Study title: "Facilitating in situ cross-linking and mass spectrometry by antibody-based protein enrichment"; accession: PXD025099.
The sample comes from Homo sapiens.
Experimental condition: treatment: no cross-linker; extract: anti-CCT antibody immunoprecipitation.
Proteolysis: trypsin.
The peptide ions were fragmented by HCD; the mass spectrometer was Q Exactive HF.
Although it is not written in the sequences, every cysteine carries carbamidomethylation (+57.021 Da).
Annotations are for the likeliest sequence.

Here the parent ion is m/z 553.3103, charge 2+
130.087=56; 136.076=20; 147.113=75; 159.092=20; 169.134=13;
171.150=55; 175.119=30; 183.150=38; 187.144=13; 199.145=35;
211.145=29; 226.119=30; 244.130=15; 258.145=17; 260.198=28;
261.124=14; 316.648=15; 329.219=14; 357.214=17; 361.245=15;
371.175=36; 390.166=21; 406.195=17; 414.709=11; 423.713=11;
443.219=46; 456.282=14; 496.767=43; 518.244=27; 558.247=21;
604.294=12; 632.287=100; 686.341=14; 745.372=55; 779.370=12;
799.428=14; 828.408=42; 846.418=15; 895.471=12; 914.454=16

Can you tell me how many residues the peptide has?
Its length is 9 residues.

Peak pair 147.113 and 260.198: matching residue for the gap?
Between the peaks lies a gap of 113.085, matching leucine or isoleucine (L/I), for which the residue mass is 113.084.

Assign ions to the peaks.
147.113 [y1 +K], 260.198 [y2 +I], 361.245 [y3 +T], 496.767 [y8 2+], 632.287 [b5], 745.372 [b6 +L], 846.418 [b7 +T], 130.087 [y1-NH3], 828.408 [b7-H2O], 604.294 [a5], 159.092 [immonium W]

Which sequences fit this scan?
IWQGM[+15.9949]LTIK, probable

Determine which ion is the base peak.
For m/z 632.287, the assignment is b5: the first 5 residues (IWQGM), charge 1+.

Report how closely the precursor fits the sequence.
The expected m/z is 553.3074, making the error +5.3 ppm.

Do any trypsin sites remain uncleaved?
None.

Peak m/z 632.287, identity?
The annotation at m/z 632.287 is b5, which stands for the first 5 residues (IWQGM), charge 1+.